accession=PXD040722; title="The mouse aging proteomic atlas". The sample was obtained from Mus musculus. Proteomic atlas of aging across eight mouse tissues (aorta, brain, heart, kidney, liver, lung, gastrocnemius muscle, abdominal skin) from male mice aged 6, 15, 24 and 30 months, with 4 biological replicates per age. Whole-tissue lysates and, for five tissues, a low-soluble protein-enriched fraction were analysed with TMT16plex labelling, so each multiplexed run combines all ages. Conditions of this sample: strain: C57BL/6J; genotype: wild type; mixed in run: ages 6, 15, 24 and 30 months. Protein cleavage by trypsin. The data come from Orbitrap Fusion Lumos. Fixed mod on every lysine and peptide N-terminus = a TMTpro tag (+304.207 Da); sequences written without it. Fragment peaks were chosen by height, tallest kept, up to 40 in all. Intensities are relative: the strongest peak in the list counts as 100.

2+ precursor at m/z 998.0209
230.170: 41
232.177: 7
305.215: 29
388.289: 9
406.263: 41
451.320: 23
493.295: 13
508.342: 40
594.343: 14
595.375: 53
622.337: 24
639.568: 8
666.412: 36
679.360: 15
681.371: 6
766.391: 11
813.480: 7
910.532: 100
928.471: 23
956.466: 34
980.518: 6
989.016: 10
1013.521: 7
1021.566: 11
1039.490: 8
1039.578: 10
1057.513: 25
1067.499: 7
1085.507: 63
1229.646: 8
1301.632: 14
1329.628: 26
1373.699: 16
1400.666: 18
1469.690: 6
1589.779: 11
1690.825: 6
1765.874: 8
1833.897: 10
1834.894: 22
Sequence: TSEGSW[+3.9949]EPFASGK
Probability: 0.90
Elemental formula: C76[13C]14H137N17[15N]4O29 | Calculated mass: 1994.0242 Da | Precursor error: +1.5 ppm | Backbone bonds with an ion: 12 of 12 | Taxon: Mus musculus
Explained peaks: tag ion = 305.215, b1 = 406.263, y1 = 451.320, b2 = 493.295, y2 = 508.342, a3 = 594.343, y3 = 595.375, b3 = 622.337, y4 = 666.412, b4 = 679.360, b5 = 766.391, y5 = 813.480, y6 = 910.532, a6 = 928.471, b6 = 956.466, prec-H2O++ = 989.016, y7-H2O = 1021.566, y7 = 1039.578, a7 = 1057.513, b7-H2O = 1067.499, b7 = 1085.507, y8 = 1229.646, a9 = 1301.632, b9 = 1329.628, y10 = 1373.699, b10 = 1400.666, b11-H2O = 1469.690, y12 = 1589.779